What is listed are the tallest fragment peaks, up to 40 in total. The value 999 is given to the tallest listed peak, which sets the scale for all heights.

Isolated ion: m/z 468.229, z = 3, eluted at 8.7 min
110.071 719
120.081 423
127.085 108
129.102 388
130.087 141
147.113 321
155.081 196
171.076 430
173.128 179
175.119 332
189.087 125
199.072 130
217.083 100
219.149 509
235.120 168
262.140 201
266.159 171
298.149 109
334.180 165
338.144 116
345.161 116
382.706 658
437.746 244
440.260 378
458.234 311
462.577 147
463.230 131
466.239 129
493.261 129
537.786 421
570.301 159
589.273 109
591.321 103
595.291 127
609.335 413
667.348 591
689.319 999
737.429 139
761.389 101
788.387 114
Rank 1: KTQDTSFHGPER (confidence 90%)
Mods: none; Molecular formula: C59H91N19O21; Calculated mass: 1401.6637 Da; Matched intensity: 19%; Residues the ladder does not order: K1-F7, G9-E11
Identified fragments: 110.071 -> Imm-H, 120.081 -> Imm-F, 175.119 -> y1, 298.149 -> y5^2, 458.234 -> y4, 595.291 -> y5

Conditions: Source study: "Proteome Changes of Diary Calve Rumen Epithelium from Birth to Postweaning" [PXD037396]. Origin (species): Bos taurus. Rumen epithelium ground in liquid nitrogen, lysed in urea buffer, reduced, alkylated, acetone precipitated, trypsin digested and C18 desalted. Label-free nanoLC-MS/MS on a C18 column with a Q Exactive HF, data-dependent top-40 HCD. Recorded for this sample: strain: Holstein; material: rumen epithelium. The protein sample was treated with trypsin for digestion. Instrument = Q Exactive HF; fragmentation = HCD.